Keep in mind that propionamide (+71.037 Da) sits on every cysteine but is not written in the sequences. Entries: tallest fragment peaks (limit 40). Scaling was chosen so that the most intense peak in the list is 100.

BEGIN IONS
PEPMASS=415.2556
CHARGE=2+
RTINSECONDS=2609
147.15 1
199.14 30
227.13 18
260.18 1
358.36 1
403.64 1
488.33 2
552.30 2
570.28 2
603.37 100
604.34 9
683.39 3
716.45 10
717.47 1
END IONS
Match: LIDEVIK
P(correct): 0.98
PTMs: none
Precursor error: +1.2 ppm
Explained intensity: 98%
Taxon: Clostridioides difficile
Residues whose order the peaks leave open: D3-V5
Identified fragments:
147.15	y1
199.14	a2
227.13	b2
260.18	y2
552.30	b5-H2O
570.28	b5
603.37	y5
604.34	y5 iso1
683.39	b6
716.45	y6
717.47	y6 iso1

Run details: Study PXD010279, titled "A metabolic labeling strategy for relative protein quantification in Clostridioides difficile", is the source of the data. Biological source: Clostridioides difficile 630. Sample details: strain: 630Δerm; material: cells; extract: cytosolic protein fraction; medium: brain heart infusion (BHI) complex medium; time: late exponential phase; internal standard: 15N-labelled cells grown on 15N-CDCM. Digestion was done with trypsin. Precursors were fragmented using CID; instrument: LTQ Orbitrap Velos. MS2 resolution: low (0.5 m/z tolerance).